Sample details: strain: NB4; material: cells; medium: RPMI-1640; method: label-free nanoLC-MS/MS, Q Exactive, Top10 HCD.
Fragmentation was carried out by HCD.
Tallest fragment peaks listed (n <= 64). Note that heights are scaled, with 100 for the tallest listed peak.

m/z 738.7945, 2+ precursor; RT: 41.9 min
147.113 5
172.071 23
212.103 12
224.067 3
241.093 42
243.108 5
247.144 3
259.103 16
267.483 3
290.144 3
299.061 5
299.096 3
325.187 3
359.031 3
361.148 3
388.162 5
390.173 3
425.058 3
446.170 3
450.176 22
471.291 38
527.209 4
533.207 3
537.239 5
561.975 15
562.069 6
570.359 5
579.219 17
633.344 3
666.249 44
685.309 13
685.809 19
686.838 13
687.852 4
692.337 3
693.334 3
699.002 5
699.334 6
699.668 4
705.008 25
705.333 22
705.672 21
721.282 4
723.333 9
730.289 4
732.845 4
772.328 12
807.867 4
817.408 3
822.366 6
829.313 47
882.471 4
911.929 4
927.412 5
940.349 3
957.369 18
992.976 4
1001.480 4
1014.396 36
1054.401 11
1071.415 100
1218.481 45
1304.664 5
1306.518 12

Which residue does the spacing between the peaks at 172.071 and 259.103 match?
Here the gap is 87.032, a match for serine (S) with its residue mass of 87.032.

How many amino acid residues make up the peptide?
It contains 13 residues.

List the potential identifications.
NGSFGGQYSEC[+57.0215]RD [firm]

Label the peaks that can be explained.
1071.415 y_9, 829.313 y_6, 1218.481 y_10, 666.249 y_5, 241.093 b_3-H2O, 1014.396 y_8, 172.071 b_2, 450.176 y_3, 957.369 y_7, 579.219 y_4, 259.103 b_3, 388.162 b_4-H2O, 243.108 internal GGQ, 527.209 y_9-H2O++, 940.349 y_7-NH3, 446.170 b_5-NH3, 290.144 y_2, 390.173 internal FGGQ